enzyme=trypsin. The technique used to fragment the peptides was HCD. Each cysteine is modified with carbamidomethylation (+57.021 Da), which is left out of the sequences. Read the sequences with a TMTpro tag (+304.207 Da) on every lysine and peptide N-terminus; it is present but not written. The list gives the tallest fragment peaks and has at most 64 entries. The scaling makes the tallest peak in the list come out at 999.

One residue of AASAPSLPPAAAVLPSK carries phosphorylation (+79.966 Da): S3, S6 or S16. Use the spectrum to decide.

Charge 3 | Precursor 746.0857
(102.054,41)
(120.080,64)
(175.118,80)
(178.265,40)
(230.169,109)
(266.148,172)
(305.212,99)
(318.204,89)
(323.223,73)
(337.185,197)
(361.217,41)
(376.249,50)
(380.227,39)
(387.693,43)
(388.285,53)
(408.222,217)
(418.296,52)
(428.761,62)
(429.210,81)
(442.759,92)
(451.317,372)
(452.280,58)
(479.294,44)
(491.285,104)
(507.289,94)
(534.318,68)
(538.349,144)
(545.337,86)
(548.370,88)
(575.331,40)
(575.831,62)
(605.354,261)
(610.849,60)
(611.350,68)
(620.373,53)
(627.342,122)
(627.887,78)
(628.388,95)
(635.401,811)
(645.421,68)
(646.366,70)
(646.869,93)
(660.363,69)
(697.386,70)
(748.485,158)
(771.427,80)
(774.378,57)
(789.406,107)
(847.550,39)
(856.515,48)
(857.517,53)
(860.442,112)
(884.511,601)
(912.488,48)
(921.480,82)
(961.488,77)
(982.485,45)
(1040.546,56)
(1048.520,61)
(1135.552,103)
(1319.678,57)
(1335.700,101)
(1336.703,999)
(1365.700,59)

Site = S6; peptide = AASAPS(+79.97)LPPAAAVLPSK. Compatible with b3 at 534.318 and b4 at 605.354: S6. Not compatible: S3. Take y2 at 538.349, y3 at 635.401 and y4 at 748.485: this evidence fits S6 and not S16.

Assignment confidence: 99%
Marked peaks: 266.148 (PPA internal), 305.212 (cleaved tag), 318.204 (y3(2+)), 337.185 (PPAA internal), 376.249 (b1), 408.222 (PPAAA internal), 451.317 (y1), 507.289 (PPAAAV internal), 534.318 (b3), 538.349 (y2), 605.354 (b4), 627.887 (y10(2+)), 628.388 (y10(2+)+i), 635.401 (y3), 748.485 (y4), 771.427 (b6-H3PO4), 847.550 (y5), 884.511 (b7-H3PO4), 982.485 (b7)